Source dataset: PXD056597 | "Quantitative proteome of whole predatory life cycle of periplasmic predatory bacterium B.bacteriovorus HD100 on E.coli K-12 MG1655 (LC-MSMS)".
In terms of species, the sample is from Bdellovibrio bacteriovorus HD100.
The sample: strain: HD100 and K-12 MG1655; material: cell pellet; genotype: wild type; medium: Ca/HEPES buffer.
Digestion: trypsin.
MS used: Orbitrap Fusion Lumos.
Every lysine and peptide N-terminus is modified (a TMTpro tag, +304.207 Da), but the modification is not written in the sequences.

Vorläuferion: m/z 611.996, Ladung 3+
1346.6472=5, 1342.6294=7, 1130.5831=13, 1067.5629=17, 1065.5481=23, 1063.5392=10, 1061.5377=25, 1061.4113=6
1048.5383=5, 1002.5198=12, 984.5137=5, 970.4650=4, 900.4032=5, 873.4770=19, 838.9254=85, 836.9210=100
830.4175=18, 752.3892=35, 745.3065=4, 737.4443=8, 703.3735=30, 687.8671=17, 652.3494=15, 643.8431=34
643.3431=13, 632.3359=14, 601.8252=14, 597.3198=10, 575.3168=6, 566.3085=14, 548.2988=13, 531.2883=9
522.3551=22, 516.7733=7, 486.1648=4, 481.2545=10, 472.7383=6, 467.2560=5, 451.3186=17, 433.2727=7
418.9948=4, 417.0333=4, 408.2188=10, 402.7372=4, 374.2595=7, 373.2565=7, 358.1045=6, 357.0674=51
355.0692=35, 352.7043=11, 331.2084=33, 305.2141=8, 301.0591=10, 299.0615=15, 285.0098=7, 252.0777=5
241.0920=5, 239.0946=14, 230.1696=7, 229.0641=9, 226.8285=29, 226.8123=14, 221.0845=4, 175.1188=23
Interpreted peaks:
175.1188  y1
305.2141  tag ion
331.2084  y3
352.7043  b3(2+)
408.2188  b4-17(2+)
433.2727  b1
472.7383  b5-17(2+)
481.2545  b5(2+)
516.7733  b6(2+)
531.2883  y5
548.2988  b2
566.3085  b7(2+)
601.8252  b8(2+)
632.3359  y6
643.3431  b9-18(2+)
643.8431  y12(2+)
652.3494  b9(2+)
687.8671  b10(2+)
703.3735  y7
752.3892  b11(2+)
873.4770  y9
984.5137  y10-18
1002.5198  y10
1130.5831  y11
Top candidate: QDRQEAVATAEVGR - 99%
Molecular formula: C69[13C]7H129N23[15N]2O27
Theoretical neutral mass: 1832.9665 Da
Cleavages seen: 12 of 13
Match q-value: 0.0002
Stretches of unproven order: V12-G13